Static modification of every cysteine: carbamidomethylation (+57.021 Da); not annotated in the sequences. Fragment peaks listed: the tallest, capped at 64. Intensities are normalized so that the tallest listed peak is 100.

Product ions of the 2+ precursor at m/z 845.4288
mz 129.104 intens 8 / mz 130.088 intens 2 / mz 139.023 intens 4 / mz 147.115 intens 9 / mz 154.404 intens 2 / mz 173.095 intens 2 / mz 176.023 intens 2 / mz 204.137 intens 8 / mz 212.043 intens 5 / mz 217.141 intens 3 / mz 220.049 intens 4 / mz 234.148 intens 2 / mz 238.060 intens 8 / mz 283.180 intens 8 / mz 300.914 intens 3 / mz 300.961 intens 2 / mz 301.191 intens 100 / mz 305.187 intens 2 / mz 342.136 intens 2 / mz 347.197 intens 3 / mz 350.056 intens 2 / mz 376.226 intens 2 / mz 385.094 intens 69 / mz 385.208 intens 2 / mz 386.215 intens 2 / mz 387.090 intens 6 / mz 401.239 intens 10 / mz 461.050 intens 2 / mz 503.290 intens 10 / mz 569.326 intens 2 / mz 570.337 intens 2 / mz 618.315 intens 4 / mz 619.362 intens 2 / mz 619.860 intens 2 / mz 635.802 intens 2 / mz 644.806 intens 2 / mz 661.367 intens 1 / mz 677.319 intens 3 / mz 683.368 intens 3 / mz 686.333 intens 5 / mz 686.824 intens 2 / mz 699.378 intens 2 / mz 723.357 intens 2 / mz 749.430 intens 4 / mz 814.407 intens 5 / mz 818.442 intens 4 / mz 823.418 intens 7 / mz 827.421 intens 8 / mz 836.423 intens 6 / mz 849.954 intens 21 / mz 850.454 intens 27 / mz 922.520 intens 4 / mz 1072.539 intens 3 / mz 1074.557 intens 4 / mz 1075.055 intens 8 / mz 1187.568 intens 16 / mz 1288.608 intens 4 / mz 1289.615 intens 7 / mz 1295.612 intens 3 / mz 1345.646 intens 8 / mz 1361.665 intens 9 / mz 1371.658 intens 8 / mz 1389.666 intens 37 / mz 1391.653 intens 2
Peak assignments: 301.191 = y3, 1389.666 = b12, 1187.568 = b10, 503.290 = y5, 401.239 = b3, 147.115 = y1, 1361.665 = a12, 283.180 = y3-H2O, 129.104 = y1-H2O, 204.137 = y2, 1371.658 = b12-H2O, 1289.615 = y12, 836.423 = p-H2O^2, 686.333 = b12-H2O^2, 1288.608 = b11, 618.315 = y6, 1072.539 = b9, 683.368 = b6, 217.141 = a2, 130.088 = y1-NH3, 569.326 = b5, 644.806 = b11^2, 723.357 = y13^2, 635.802 = b11-H2O^2, 686.824 = b12-NH3^2, 342.136 = PED internal, 385.208 = y4-NH3
Candidate: MIRPANYPEDTTPGK 99%
Modified residues: none | Monoisotopic mass: 1688.8192 Da | Backbone bonds with an ion: 10 of 14 | Observed mass: 1688.843 Da | Stretches of unproven order: M1-I2, P4-A5, Y7-E9

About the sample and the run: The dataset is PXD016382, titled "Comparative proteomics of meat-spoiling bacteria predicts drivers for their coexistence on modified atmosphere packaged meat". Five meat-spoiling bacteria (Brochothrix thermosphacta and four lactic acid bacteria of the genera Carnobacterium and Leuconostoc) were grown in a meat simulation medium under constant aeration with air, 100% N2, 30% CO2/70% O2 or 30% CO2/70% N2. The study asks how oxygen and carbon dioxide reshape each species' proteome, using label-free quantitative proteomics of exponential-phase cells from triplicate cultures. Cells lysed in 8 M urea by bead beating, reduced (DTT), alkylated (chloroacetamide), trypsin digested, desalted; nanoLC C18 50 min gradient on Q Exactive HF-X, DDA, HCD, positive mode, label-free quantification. Sample conditions: material: bacterial cells; medium: meat simulation medium; time: exponential growth phase. Digest: trypsin. Which instrument and fragmentation? Q Exactive HF-X and HCD.